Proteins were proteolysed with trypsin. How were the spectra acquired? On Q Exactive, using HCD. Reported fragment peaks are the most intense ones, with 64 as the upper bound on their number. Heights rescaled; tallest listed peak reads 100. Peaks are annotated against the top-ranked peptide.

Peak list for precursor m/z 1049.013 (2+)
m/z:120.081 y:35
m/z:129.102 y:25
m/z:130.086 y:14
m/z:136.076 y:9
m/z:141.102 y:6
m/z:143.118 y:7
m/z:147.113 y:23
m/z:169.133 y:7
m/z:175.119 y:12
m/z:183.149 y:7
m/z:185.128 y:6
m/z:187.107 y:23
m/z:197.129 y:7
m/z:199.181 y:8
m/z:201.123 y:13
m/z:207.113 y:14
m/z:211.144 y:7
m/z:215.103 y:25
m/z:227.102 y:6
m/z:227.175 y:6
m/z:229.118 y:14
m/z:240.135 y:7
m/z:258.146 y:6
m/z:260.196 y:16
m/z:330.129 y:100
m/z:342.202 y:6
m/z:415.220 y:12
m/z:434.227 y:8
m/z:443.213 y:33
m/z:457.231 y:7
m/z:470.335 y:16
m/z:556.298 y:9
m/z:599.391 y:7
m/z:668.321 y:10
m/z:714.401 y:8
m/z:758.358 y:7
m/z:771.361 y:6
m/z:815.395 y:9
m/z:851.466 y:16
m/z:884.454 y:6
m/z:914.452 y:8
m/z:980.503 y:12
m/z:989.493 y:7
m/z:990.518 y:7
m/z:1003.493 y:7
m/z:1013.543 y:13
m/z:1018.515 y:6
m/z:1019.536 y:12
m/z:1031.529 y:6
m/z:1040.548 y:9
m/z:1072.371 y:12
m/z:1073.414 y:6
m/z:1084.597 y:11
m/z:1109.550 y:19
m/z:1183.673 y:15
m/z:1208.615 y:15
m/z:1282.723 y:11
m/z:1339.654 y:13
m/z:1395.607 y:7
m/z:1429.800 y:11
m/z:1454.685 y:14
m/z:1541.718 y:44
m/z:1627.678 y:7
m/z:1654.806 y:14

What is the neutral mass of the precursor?
Multiplying (m/z − 1.00728) by 2 gives a neutral mass of 2096.011 Da.

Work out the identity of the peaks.
y1	147.113
y2	260.196
y4	470.335
y6	714.401
y7	851.466
y8	980.503
y9	1109.550
y10	1208.615
y11	1339.654
y12	1454.685
y13	1541.718
y13²⁺	771.361
y14	1654.806
b2	215.103
b3	330.129
b4	443.213
b5	556.298
b7	758.358
b14	1627.678
y1-H2O	129.102
y1-NH3	130.086
a2	187.107
a4	415.220
PI-CO internal	183.149
LL-CO internal	199.181
LS internal	201.123
PI internal	211.144
EP internal	227.102
LL internal	227.175
DL internal	229.118
DLL internal	342.202

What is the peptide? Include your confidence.
1. N(+0.98)VDLLSDMVQ(+0.98)EHDEPILK (prob. 0.95)

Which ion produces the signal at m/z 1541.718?
The annotation at m/z 1541.718 is y13, which stands for the last 13 residues (SDMVQEHDEPILK), charge 1+.

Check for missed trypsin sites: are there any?
Zero.

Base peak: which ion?
m/z 330.129 is assigned as b3, that is, the first 3 residues (NVD), charge 1+.